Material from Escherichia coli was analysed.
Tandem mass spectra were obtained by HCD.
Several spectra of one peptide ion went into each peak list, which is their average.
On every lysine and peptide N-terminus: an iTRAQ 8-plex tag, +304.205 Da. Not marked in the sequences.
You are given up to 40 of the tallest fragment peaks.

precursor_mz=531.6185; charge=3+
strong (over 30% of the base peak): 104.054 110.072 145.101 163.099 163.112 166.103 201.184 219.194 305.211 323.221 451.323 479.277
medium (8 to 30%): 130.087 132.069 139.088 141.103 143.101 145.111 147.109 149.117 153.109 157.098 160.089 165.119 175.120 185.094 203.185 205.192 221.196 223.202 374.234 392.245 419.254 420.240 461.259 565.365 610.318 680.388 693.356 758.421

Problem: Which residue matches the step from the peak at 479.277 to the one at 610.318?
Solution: The residue matching the gap of 131.041 is methionine (M), residue mass 131.040.

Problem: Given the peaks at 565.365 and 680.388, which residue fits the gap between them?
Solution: Observed difference: 115.023. Matching residue: aspartate (D). Residue mass: 115.027.

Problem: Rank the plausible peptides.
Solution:
#1 SSMTTTDNK, 99%

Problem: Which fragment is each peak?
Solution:
104.05 M immonium
305.21 intact tag
392.25 b1
451.32 y1
479.28 b2
565.37 y2
610.32 b3
680.39 y3
693.36 b4-H2O

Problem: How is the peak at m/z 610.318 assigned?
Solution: mz=610.318; ion=b3; description=the first 3 residues (SSM), charge 1+

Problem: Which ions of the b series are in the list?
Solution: b1, b2 and b3.

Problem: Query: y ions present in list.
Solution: y1, y2 and y3.